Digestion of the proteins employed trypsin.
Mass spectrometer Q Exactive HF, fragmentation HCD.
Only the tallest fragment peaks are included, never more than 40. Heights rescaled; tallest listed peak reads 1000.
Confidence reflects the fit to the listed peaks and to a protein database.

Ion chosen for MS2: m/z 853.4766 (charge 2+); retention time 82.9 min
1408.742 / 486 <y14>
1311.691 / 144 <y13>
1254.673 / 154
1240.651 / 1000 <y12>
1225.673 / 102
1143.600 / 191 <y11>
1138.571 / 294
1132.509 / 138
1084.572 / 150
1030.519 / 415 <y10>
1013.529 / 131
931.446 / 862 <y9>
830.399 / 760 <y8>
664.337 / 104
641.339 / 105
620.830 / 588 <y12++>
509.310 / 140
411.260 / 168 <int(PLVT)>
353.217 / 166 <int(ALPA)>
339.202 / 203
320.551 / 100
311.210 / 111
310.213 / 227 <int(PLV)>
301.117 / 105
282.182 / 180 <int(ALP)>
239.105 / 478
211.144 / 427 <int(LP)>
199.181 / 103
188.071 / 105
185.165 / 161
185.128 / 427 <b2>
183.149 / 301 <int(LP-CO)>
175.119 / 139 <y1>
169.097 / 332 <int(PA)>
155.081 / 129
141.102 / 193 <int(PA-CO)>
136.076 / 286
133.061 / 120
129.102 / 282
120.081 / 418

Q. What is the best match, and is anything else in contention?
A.
1) LALPAPLVTPEASAEAR (prob. 99%)

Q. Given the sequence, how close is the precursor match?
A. Using the theoretical m/z of 853.4778, one obtains an error of -1.4 ppm.

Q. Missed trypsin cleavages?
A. None present.

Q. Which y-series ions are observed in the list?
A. y1, y8, y9, y10, y11, y12, y13 and y14.

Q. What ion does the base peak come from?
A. m/z 1240.651: y12, the last 12 residues (PLVTPEASAEAR), charge 1+.